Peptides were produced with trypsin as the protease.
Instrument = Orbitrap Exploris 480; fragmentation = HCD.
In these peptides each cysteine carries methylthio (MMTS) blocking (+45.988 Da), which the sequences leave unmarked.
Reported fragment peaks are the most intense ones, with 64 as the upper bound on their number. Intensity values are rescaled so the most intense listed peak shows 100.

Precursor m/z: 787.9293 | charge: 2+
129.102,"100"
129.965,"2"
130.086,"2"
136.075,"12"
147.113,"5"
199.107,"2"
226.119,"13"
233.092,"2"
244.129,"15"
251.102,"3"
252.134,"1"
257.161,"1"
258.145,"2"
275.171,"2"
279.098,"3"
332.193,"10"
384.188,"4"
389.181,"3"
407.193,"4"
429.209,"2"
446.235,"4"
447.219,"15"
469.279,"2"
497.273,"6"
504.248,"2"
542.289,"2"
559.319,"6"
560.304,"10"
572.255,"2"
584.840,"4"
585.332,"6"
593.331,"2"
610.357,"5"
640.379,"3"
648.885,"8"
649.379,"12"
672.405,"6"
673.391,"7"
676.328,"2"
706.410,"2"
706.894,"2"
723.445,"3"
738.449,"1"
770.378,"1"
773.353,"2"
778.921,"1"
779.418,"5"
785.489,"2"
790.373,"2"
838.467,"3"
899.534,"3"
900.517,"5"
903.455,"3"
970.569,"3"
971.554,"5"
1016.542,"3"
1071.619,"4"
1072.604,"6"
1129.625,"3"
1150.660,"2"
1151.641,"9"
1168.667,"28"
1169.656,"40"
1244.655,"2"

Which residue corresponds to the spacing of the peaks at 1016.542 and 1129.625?
The step is 113.083; leucine or isoleucine (L/I) has residue mass 113.084 and matches it.

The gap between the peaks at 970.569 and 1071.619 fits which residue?
A gap of 101.050 fits threonine (T), residue mass 101.048.

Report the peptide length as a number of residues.
14 residues.

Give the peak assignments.
| m/z | ion |
|---|---|
| 147.11 | y1 |
| 275.17 | y2 |
| 332.19 | y3 |
| 446.24 | y4 |
| 559.32 | y5 |
| 672.41 | y6 |
| 785.49 | y7 |
| 899.53 | y8 |
| 970.57 | y9 |
| 1071.62 | y10 |
| 1168.67 | y11 |
| 584.84 | y11 2+ |
| 648.89 | y12 2+ |
| 279.10 | b2 |
| 407.19 | b3 |
| 504.25 | b4 |
| 676.33 | b6 |
| 790.37 | b7 |
| 903.46 | b8 |
| 1016.54 | b9 |
| 1129.63 | b10 |
| 129.10 | y1-H2O |
| 130.09 | y1-NH3 |
| 257.16 | y2-H2O |
| 258.15 | y2-NH3 |
| 429.21 | y4-NH3 |
| 542.29 | y5-NH3 |
| 1150.66 | y11-H2O |
| 1151.64 | y11-NH3 |
| 389.18 | b3-H2O |
| 773.35 | b7-NH3 |
| 251.10 | a2 |
| 778.92 | prec-H2O 2+ |
| 779.42 | prec-NH3 2+ |
| 384.19 | int. PTAN |
| 497.27 | int. PTANI |
| 610.36 | int. PTANII |
| 136.08 | Y immonium |

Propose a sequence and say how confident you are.
- YDKPTANIILNGQK [99%]

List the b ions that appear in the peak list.
b2, b3, b4, b6, b7, b8, b9 and b10.

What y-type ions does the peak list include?
y1, y2, y3, y4, y5, y6, y7, y8, y9, y10, y11 and y12.

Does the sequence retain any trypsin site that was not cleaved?
None were missed.